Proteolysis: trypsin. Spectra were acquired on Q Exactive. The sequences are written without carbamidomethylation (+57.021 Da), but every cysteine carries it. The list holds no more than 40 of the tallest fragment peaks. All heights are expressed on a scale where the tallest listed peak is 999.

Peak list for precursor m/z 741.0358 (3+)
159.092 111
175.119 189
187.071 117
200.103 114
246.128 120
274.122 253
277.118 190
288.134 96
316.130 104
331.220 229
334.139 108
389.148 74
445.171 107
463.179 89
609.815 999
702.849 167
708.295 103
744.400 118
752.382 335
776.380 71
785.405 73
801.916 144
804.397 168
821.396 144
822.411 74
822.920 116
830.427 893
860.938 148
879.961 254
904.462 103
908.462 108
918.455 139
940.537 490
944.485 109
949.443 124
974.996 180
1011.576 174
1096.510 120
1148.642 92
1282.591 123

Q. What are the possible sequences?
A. EGFEVGVVADGPSALAEFDRR
Confidence: 0.99

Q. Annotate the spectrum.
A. 175.119 y1; 187.071 b2; 277.118 internal FE; 316.130 b3-H2O; 331.220 y2; 334.139 b3; 445.171 b4-H2O; 463.179 b4; 609.815 y11(2+); 702.849 y13(2+); 752.382 y14(2+); 801.916 y15(2+); 830.427 y16(2+); 879.961 y17(2+); 944.485 y18(2+)

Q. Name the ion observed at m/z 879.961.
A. mz=879.961; ion=y17(2+); description=the last 17 residues (VGVVADGPSALAEFDRR), charge 2+

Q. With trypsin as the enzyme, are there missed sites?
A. 1, after R20.

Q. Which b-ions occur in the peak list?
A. b2, b3 and b4.

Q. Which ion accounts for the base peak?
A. m/z 609.815 is labelled y11(2+), which refers to the last 11 residues (GPSALAEFDRR), charge 2+.